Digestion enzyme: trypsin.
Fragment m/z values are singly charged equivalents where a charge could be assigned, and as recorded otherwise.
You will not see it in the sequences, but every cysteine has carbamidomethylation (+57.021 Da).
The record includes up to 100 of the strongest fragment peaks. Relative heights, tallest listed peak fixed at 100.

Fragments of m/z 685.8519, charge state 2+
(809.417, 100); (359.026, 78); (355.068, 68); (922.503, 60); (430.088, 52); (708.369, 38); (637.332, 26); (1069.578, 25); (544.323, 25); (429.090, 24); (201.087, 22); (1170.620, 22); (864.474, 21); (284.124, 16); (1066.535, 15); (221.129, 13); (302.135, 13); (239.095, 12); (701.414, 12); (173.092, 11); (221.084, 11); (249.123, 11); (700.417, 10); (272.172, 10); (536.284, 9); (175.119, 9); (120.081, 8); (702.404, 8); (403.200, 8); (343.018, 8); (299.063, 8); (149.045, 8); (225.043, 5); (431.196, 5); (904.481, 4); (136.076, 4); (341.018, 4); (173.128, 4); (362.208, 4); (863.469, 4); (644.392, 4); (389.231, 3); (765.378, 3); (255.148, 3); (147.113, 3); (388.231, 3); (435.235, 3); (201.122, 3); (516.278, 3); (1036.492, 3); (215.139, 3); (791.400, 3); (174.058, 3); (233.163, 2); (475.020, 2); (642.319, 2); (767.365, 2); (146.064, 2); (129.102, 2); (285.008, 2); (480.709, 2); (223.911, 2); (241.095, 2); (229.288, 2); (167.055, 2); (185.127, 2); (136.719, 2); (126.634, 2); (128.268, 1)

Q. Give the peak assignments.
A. 175.119 [y1 +R] | 272.172 [y2 +P] | 435.235 [y3 +Y] | 536.284 [y4 +T] | 637.332 [y5 +T] | 708.369 [y6 +A] | 809.417 [y7 +T] | 922.503 [y8 +L] | 1069.578 [y9 +F] | 1170.620 [y10 +T] | 201.087 [b2 +AE] | 302.135 [b3 +T] | 255.148 [y2-NH3] | 791.400 [y7-H2O] | 284.124 [b3-H2O] | 431.196 [b4-H2O] | 173.092 [a2] | 215.139 [int(LT)] | 221.129 [int(TF-CO)] | 249.123 [int(TF)] | 362.208 [int(TFL)] | 120.081 [F immonium] | 136.076 [Y immonium]

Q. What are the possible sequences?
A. AETFLTATTYPR
ID confidence: high